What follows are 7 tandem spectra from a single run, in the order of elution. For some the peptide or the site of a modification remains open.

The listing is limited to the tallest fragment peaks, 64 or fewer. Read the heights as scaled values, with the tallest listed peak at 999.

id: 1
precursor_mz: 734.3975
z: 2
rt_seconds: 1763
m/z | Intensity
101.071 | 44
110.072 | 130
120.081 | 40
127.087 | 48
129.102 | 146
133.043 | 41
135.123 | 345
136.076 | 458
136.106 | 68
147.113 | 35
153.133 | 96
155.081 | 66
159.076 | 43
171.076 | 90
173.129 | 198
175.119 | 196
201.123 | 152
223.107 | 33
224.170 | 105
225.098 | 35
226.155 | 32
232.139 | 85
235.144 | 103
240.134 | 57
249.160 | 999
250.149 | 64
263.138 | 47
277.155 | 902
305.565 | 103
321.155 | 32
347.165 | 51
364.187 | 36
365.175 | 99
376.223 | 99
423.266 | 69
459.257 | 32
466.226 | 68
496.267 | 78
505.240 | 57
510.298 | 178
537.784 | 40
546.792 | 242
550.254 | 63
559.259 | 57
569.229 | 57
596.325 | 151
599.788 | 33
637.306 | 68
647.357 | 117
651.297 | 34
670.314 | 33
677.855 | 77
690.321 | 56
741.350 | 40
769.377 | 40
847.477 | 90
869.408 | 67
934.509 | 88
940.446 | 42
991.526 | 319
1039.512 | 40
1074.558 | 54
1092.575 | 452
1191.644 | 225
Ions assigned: y1 +K[+6.0201] = 153.133, y2 +A = 224.170, y4 +AQ = 423.266, y5 +S = 510.298, y6 +H = 647.357, y8 +LS = 847.477, y9 +S = 934.509, y10 +G = 991.526, y10++ = 496.267, y11 +T = 1092.575, y11++ = 546.792, y12 +V = 1191.644, y12++ = 596.325, y13++ +Y = 677.855, b2 +IY = 277.155, b3 +V = 376.223, y1-H2O = 135.123, y1-NH3 = 136.106, y11-H2O = 1074.558, y11-H2O++ = 537.784, b4-H2O = 459.257, a2 = 249.160, internal TG = 159.076, internal VT-CO = 173.129, internal VT = 201.123, internal SH = 225.098, internal YV-CO = 235.144, internal YV = 263.138, internal YVT = 364.187, imm(Q) = 101.071, imm(H) = 110.072, imm(Y) = 136.076
Possible peptides: {"IYVTGSLSHSAQAK[+6.0201]": 0.99}
Bonds covered: 11 of 13
Protein: Vitronectin (Vtn, P29788)

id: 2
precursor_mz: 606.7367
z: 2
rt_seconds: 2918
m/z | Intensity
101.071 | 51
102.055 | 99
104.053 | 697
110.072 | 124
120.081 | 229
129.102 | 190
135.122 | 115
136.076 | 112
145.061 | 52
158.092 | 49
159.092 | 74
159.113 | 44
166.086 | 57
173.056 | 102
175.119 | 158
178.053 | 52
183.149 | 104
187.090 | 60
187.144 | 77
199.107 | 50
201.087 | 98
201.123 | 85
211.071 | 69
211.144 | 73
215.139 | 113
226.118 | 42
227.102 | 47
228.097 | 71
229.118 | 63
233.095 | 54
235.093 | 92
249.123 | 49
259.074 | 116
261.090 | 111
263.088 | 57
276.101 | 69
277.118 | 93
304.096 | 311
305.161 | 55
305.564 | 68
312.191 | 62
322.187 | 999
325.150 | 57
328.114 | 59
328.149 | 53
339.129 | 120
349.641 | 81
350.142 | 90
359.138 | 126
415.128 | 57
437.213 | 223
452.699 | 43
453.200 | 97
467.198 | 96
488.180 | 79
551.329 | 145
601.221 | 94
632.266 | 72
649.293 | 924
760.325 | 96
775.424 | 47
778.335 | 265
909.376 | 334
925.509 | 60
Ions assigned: y1 +R = 175.119, y2 +F = 322.187, y3 +D = 437.213, y5 +PD = 649.293, y5++ = 325.150, y6 +E = 778.335, y7 +M = 909.376, b2 +N[+0.9840]G = 173.056, b3 +M = 304.096, y1-NH3 = 158.092, y2-NH3 = 305.161, y5-NH3 = 632.266, y6-H2O = 760.325, a2 = 145.061, a3 = 276.101, internal EP-CO = 199.107, internal EP = 227.102, internal ME-CO = 233.095, internal MM-CO = 235.093, internal ME = 261.090, internal MM = 263.088, internal PDD = 328.114, imm(E) = 102.055, imm(M) = 104.053, imm(F) = 120.081
Possible peptides: {"N[+0.9840]GMMEPDDFR": 0.98}
Bonds covered: 7 of 9
Protein: Alpha-actinin-3 (Actn3, O88990)

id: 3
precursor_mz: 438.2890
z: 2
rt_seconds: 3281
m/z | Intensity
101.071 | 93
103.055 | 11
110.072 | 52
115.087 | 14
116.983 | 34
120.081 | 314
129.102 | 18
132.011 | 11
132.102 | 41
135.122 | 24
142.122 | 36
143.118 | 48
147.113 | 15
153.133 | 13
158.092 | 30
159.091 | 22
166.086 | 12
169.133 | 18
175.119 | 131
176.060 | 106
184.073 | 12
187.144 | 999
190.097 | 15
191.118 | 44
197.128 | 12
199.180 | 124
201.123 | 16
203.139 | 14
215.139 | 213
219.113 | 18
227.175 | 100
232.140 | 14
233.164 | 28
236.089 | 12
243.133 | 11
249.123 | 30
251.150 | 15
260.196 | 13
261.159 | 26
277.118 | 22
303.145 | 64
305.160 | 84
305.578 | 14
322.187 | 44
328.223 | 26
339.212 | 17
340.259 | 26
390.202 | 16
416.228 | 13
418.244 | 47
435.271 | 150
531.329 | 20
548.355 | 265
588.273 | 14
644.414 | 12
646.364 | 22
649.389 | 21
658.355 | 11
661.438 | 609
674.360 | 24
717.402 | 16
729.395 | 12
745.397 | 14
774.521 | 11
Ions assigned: y1 +R = 175.119, y2 +F = 322.187, y3 +L = 435.271, y4 +L = 548.355, y5 +I = 661.438, y6 +I = 774.521, b2 +TI = 215.139, b3 +I = 328.223, y1-NH3 = 158.092, y2-NH3 = 305.160, y3-NH3 = 418.244, y4-NH3 = 531.329, y5-NH3 = 644.414, b2-H2O = 197.128, a2 = 187.144, internal II-CO = 199.180, internal II = 227.175, internal LF-CO = 233.164, internal LF = 261.159, internal IIL = 340.259, imm(F) = 120.081
Possible peptides: {"TIILLFR": 0.99}
Bonds covered: 6 of 6
Protein: Collagen alpha-1(XII) chain (Col12a1, Q60847)

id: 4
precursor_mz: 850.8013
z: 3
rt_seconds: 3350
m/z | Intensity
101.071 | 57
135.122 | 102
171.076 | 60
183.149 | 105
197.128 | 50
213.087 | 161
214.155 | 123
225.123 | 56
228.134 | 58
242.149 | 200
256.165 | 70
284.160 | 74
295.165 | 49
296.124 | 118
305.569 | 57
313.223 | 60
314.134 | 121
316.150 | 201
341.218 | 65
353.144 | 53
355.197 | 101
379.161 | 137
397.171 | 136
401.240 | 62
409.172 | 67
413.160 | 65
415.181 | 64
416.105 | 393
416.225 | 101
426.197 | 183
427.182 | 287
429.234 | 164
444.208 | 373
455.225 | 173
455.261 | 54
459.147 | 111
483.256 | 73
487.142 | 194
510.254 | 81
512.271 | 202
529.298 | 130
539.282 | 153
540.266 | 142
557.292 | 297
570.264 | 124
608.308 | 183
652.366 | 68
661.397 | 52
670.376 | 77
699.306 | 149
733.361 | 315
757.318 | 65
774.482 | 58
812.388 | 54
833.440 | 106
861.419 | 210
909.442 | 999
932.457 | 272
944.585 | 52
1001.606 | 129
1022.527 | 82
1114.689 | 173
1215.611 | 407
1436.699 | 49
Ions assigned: y4 = 570.264, y5 +E = 699.306, y6 +I = 812.388, y7 +P = 909.442, y7++ = 455.225, y8 +I = 1022.527, y12 = 1436.699, b6 = 661.397, b7 +I = 774.482, b9 +GL = 944.585, b10 +G = 1001.606, b11 +L = 1114.689, y1-H2O = 135.122, internal GLG = 228.134, internal PDT-H2O = 296.124, internal PDT = 314.134, internal NII = 341.218, internal PDTT = 415.181, internal PIEC[+57.0215]QE = 757.318, imm(Q) = 101.071
Possible peptides: {"VK[+6.0201]AENIIGLGLPDTTIPIEC[+57.0215]QEK[+6.0201]": 0.90}
Bonds covered: 10 of 22
Protein: Titin (Ttn, A2ASS6)

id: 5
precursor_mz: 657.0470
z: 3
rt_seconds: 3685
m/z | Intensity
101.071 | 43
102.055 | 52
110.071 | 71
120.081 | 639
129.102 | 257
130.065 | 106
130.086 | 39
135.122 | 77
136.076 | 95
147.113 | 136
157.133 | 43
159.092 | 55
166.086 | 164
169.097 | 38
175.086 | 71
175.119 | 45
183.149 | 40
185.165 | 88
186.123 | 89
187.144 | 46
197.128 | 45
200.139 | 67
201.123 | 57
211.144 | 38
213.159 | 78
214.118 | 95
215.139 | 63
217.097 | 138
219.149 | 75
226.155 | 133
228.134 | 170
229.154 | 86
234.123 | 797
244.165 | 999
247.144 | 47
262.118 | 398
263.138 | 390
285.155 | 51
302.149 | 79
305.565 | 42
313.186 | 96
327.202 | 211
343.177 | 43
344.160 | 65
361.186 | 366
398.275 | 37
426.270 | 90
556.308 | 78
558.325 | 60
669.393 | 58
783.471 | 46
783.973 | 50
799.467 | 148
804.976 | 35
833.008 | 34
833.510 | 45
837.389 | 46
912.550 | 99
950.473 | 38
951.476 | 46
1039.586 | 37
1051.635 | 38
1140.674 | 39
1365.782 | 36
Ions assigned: y1 +K = 147.113, y2 +P = 244.165, y5 +AKD = 558.325, y8 +GAI = 799.467, y9 +L = 912.550, y15++ = 804.976, b2 +NF = 262.118, b3 +V = 361.186, y1-H2O = 129.102, y1-NH3 = 130.086, y2-H2O = 226.155, y6-H2O++ = 327.202, b3-H2O = 343.177, b3-NH3 = 344.160, a2 = 234.123, internal VI-CO = 185.165, internal VN-CO = 186.123, internal AK = 200.139, internal VI = 213.159, internal VN = 214.118, internal FV-CO = 219.149, internal FV = 247.144, internal VVN = 313.186, imm(F) = 120.081
Possible peptides: {"NFVIN[+0.9840]VVNRLGAIAKDPK": 0.30, "NFVINVVNR[+0.9840]LGAIAKDPK": 0.30, "NFVINVVN[+0.9840]RLGAIAKDPK": 0.25}
Protein: Collagen alpha-2(VI) chain (Col6a2, Q02788)

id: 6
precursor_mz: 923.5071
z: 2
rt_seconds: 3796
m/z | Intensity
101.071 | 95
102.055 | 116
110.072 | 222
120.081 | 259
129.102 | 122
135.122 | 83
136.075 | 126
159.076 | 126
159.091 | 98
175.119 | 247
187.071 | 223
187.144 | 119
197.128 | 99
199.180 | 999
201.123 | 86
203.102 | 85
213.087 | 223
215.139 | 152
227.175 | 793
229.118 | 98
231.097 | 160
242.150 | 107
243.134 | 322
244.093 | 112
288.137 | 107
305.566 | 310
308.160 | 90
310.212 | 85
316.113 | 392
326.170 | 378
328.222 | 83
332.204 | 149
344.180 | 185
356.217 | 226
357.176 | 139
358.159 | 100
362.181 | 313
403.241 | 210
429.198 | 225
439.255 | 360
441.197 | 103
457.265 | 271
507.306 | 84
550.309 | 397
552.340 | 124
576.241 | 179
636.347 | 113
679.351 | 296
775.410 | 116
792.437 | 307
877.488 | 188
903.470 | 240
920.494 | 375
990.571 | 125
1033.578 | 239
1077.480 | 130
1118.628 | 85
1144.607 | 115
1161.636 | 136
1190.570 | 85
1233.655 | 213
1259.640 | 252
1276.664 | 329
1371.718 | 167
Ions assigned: y1 +R = 175.119, y2 +R[+0.9840] = 332.204, y3 +A = 403.241, y4 +F = 550.309, y5 +E = 679.351, y6 +L = 792.437, y7 +Q = 920.494, y8 +L = 1033.578, y9 +Q = 1161.636, y10 +D = 1276.664, b2 +LL = 227.175, b3 +E = 356.217, b4 +T = 457.265, y6-NH3 = 775.410, y7-NH3 = 903.470, y9-NH3 = 1144.607, y10-NH3 = 1259.640, b4-H2O = 439.255, b5-H2O = 552.340, a2 = 199.180, a3 = 328.222, internal TI-CO = 187.144, internal TI-H2O = 197.128, internal ID-CO = 201.123, internal ET-CO = 203.102, internal ET-H2O = 213.087, internal TI = 215.139, internal ID = 229.118, internal ET = 231.097, internal QL = 242.150, internal LE = 243.134, internal DQ = 244.093, internal LET-H2O = 326.170, internal LET = 344.180, internal IDQ = 357.176, imm(Q) = 101.071, imm(E) = 102.055, imm(F) = 120.081
Possible peptides: {"LLETIDQLQLEFAR[+0.9840]R": 0.80, "LLETIDQLQLEFARR[+0.9840]": 0.05}
Protein: Alpha-actinin-3 (Actn3, O88990)

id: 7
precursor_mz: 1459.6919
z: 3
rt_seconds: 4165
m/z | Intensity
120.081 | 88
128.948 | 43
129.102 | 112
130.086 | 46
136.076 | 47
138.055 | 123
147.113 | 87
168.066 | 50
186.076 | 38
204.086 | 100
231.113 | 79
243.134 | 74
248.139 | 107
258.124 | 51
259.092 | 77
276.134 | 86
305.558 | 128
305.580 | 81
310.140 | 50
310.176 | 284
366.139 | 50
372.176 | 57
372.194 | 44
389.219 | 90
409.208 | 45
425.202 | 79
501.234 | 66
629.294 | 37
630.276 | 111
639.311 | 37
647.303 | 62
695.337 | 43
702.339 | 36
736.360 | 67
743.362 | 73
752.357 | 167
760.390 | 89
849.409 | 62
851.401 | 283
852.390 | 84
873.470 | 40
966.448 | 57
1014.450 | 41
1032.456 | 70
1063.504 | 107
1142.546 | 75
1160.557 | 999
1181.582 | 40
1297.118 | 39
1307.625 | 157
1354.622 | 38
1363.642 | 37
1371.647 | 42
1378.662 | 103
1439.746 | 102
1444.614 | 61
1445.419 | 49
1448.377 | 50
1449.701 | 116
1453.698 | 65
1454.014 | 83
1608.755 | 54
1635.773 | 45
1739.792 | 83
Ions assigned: y1 +K = 147.113, y2 +Y = 310.176, y3 +D = 425.202, y6 +GNV = 695.337, y7 +G = 752.357, y9 +DV = 966.448, y10 +P = 1063.504, y11 +P = 1160.557, y12 +F = 1307.625, y13 +A = 1378.662, y14 +A = 1449.701, y15 +W = 1635.773, y24++ = 1371.647, b2 +QF = 276.134, b3 +L = 389.219, b5 +EE = 647.303, b6 +L = 760.390, b7 +L = 873.470, b26++ = 1608.755, y1-H2O = 129.102, y1-NH3 = 130.086, y11-H2O = 1142.546, b2-H2O = 258.124, b3-NH3 = 372.194, b4-NH3 = 501.234, b5-H2O = 629.294, b5-NH3 = 630.276, b6-NH3 = 743.362, b21-NH3++ = 1297.118, a2 = 248.139, internal LE = 243.134, internal EE = 259.092, internal PPD = 310.140, internal LEE = 372.176, internal PPDV = 409.208, imm(F) = 120.081, imm(Y) = 136.076
Possible peptides: {"QFLEELLTTQC[+57.0215]DRFSQEEIKNMWAAFPPDVGGNVDYK picked at isotope +1": 0.95}
Bonds covered: 18 of 36

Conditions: The sample was prepared from Mus musculus. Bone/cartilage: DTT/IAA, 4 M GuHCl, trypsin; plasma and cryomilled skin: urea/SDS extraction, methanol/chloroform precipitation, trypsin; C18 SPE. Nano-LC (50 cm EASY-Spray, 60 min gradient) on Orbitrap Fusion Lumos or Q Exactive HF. Proteolysis was carried out with trypsin. The fragments were produced by HCD.